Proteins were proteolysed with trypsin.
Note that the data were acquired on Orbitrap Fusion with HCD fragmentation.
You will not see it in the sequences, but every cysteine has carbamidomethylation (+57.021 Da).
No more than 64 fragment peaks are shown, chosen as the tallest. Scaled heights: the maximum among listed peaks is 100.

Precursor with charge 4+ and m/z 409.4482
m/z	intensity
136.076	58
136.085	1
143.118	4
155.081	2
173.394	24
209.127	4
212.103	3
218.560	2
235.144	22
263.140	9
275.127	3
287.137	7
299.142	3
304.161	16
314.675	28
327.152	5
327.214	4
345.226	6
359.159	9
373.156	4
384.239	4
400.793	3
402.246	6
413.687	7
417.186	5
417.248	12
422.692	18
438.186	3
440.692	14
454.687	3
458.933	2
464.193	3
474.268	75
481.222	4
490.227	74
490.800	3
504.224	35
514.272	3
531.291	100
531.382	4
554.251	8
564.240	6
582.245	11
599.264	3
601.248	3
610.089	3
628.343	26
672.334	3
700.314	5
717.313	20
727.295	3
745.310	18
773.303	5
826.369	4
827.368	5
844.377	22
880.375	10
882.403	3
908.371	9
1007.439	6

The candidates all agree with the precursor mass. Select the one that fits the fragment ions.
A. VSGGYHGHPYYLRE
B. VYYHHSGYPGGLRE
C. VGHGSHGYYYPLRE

B, that is, VYYHHSGYPGGLRE.

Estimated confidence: 0.99
Fragment matches:
531.29,y5
474.27,y4
136.08,Y immonium
504.22,b8^2+
314.68,y6^2+
628.34,y6
235.14,a2
844.38,b7
422.69,b7^2+
304.16,y2
417.25,y3
263.14,b2
287.14,y2-NH3
413.69,b7-H2O^2+
1007.44,b8
327.21,internal-GLR
826.37,b7-H2O
209.13,y3^2+
384.24,internal-GGLR
275.13,internal-HH
212.10,internal-PGG
464.19,internal-YYH
155.08,internal-PG